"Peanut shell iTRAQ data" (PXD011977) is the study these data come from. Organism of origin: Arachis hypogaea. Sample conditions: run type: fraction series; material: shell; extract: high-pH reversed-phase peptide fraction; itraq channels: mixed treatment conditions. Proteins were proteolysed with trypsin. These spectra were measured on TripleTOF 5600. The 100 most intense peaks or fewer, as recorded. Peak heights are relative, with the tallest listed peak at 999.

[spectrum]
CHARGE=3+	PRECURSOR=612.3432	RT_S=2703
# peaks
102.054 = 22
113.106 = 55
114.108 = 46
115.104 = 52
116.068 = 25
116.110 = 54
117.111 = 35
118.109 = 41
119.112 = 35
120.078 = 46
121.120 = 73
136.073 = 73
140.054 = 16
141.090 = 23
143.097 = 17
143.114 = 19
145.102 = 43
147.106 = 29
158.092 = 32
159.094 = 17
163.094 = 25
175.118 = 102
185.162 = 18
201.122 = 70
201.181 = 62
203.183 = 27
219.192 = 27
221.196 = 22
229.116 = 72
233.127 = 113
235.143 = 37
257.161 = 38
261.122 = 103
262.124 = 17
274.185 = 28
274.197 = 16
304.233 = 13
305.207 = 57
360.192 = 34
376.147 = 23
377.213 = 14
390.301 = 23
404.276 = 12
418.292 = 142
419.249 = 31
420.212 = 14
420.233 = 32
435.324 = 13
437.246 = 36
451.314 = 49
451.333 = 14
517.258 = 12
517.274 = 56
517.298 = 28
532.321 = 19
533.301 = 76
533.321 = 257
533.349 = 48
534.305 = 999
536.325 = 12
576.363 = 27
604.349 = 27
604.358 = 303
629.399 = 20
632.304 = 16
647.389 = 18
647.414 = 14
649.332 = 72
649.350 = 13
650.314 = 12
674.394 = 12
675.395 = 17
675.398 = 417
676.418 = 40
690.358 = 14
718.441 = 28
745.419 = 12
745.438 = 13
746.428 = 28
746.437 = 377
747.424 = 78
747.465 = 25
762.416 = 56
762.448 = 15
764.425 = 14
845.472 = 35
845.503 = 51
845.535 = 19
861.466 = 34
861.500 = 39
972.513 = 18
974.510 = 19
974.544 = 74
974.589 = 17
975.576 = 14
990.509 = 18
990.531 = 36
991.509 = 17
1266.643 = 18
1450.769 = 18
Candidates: {"[iTRAQ8plex]-IDAAAVEVLDPYVR": "99%"}
Mods: an iTRAQ 8-plex tag on the N-terminus; Molecular formula: C76[13C]7H135N20[15N]O25; Monoisotopic mass: 1834.0143 Da; Neutral mass: 1834.008 Da; Stretches of unproven order: none
Labelled peaks:
y(1)	175.118
y(2)	274.185
y(3)	437.246
y(4)	534.305
y(5)	649.332
y(6)	762.416
y(7)	861.466
y(8)	990.531
b(1)	418.292
b(2)	533.321
b(3)	604.358
b(4)	675.398
b(5)	746.437
b(6)	845.503
b(7)	974.544
y(1)-NH3	158.092
y(2)-NH3	257.161
y(4)-NH3	517.274
y(5)-NH3	632.304
y(8)-H2O	972.513
a(1)	390.301
a(3)	576.363
a(5)	718.441
internal-VE-CO	201.122
internal-VE	229.116
internal-PY-CO	233.127
internal-PY	261.122
internal-PYV	360.192
internal-DPY	376.147
imm E	102.054
imm Y	136.073
tag reporter	113.106
tag reporter	114.108
tag reporter	115.104
tag reporter	116.110
tag reporter	117.111
tag reporter	118.109
tag reporter	119.112
tag reporter	121.120
internal-PY iso1	262.124